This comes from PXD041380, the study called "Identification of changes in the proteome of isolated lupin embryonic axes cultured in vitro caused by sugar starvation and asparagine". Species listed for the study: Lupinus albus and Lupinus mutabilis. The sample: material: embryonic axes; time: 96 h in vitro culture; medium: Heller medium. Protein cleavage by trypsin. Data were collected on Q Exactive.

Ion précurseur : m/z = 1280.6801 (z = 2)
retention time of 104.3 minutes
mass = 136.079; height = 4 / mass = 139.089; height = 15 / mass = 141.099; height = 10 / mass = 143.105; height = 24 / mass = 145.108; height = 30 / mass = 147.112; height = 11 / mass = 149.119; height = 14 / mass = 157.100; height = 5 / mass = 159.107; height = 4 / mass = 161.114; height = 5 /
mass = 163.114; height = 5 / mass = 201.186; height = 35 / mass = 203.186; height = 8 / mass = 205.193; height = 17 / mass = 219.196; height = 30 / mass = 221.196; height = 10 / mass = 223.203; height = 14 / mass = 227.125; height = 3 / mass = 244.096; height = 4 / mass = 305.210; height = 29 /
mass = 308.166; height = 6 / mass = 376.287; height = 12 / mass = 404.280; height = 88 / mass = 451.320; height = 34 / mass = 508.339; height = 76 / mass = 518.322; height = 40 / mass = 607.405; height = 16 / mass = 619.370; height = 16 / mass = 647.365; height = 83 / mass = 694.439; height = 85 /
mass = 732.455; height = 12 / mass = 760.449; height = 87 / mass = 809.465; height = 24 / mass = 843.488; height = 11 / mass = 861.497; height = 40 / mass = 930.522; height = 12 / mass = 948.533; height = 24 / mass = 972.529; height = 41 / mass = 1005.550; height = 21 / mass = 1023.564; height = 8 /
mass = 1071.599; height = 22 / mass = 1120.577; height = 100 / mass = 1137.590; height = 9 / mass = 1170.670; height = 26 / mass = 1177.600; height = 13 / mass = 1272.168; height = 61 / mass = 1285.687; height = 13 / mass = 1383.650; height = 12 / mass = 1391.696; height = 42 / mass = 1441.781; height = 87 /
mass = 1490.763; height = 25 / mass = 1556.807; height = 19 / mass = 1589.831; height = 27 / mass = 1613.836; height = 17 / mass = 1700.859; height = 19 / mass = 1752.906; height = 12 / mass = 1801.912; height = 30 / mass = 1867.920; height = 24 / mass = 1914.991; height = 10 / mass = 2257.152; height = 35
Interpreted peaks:
y1 +K(+304.21): 451.320
y2 +G: 508.339
y3 +V: 607.405
y4 +S: 694.439
y5 +D: 809.465
y6 +Y: 972.529
y7 +V: 1071.599
y8 +V: 1170.670
y9 +D: 1285.687
y11 +GV: 1441.781
b1 +(+304.21)-V: 404.280
b2 +N: 518.322
b3 +E: 647.365
b4 +I: 760.449
b5 +T: 861.497
b6 +S: 948.533
b7 +G: 1005.550
b5-H2O: 843.488
b6-H2O: 930.522
a1: 376.287
a3: 619.370
a4: 732.455
parent-NH3²⁺: 1272.168
whole tag: 305.210
Interpretation: (+304.21)-VNEITSGNGVDVVYDSVGK(+304.21) - probable, 90%
Elemental formula: C97[13C]14H182N28[15N]2O38; Error: -7.2 ppm; Matched intensity: 59%; Bonds covered: 17 of 18